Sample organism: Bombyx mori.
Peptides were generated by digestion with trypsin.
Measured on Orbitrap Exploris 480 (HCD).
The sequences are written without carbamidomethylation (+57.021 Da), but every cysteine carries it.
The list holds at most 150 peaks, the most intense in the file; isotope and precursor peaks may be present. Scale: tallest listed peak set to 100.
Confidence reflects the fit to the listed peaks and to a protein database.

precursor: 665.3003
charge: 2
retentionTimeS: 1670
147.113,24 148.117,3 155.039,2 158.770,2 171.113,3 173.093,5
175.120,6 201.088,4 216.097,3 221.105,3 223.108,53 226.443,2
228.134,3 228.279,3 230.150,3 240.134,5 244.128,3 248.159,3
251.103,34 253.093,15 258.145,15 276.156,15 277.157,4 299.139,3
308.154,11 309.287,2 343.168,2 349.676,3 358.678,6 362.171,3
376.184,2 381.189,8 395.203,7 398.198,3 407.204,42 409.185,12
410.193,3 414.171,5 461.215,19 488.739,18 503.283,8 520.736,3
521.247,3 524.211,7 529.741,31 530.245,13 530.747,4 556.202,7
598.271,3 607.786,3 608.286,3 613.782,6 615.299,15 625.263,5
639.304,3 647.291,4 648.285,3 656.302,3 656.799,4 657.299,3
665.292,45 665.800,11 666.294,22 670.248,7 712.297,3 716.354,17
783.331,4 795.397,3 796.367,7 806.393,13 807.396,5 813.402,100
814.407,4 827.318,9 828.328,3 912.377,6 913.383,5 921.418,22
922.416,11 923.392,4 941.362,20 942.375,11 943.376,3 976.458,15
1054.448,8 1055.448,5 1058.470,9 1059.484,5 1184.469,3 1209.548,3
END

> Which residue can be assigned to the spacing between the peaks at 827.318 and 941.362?
The observed gap, 114.044, agrees with the residue mass of asparagine (N), 114.043.

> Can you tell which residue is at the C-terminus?
The residue is lysine (K).

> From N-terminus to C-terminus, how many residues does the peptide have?
It contains 12 residues.

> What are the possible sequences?
DGVHDTSDNLEK - firm, 99%

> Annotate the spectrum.
529.74: y9²⁺, 147.11: y1, 921.42: y8, 941.36: b9, 461.22: y8²⁺, 276.16: y2, 258.15: y2-H2O, 530.25: y9²⁺ iso1, 806.39: y7, 409.19: b4, 922.42: y8 iso1, 1058.47: y9, 827.32: b8, 381.19: a4, 1054.45: b10, 503.28: y4, 524.21: b5, 807.40: y7 iso1, 1055.45: b10 iso1, 625.26: b6, 530.75: y9²⁺ iso2, 277.16: y2 iso1, 656.80: parent-H2O²⁺ iso1, 520.74: y9-H2O²⁺, 607.79: y11²⁺, 608.29: y11²⁺ iso1, 657.30: parent-H2O²⁺ iso2, 656.30: parent-H2O²⁺, 244.13: a3, 148.12: y1 iso1, 712.30: b7, 828.33: b8 iso1

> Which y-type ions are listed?
y1, y2, y4, y7, y8, y9 and y11.

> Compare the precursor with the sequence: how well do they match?
Calculated m/z 665.2995 implies an error of +1.2 ppm.